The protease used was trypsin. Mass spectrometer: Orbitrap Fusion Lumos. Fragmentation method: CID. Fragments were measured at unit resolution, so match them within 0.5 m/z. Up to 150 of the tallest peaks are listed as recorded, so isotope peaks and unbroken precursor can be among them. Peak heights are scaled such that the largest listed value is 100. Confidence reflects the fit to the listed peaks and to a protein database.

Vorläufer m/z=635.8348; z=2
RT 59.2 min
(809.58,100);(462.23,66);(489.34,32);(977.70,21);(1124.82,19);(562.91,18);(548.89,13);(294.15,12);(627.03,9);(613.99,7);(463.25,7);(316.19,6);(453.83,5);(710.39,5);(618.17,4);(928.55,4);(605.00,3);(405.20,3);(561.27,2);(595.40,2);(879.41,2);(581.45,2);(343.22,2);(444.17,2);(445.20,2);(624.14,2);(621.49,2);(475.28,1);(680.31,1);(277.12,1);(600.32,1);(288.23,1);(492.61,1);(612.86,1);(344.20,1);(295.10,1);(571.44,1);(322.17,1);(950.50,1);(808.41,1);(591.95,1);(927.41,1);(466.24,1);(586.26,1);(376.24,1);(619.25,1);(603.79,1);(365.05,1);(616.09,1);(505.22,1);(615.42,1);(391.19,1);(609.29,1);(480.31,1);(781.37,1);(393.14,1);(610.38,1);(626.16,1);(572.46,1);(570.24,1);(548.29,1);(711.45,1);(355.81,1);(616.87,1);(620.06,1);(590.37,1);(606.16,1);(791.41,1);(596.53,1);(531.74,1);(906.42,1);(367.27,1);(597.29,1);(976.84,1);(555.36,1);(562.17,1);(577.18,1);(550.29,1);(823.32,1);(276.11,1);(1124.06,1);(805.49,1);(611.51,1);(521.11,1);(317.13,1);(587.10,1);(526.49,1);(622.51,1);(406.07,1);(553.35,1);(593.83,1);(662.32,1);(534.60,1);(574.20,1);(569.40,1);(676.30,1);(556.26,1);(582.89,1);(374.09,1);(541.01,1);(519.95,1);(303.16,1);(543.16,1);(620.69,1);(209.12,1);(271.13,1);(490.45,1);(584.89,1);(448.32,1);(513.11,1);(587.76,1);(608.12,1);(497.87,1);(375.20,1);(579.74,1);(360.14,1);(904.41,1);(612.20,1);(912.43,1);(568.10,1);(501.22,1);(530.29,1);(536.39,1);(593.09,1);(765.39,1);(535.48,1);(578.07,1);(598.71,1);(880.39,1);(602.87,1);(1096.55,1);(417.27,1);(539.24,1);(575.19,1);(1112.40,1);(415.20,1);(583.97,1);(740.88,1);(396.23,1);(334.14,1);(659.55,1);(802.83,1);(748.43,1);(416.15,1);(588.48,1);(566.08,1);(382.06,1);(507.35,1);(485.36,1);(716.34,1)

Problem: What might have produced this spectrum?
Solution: (tmt)-HVEDVPAFQ
Est. probability: 0.99

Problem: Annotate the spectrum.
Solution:
809.58	b(5)
462.23	y(4)
489.34	b(7)^2
977.70	b(7)
1124.82	b(8)
562.91	b(8)^2
294.15	y(2)
627.03	prec-H2O^2
463.25	y(4) M+1
453.83	b(6)^2
710.39	b(4)
405.20	b(5)^2
561.27	y(5)
595.40	b(3)
711.45	b(4) M+1
596.53	b(3) M+1
562.17	y(5) M+1

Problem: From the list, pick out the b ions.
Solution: b3, b4, b5, b6, b7 and b8.

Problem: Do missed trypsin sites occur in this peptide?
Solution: Zero missed sites.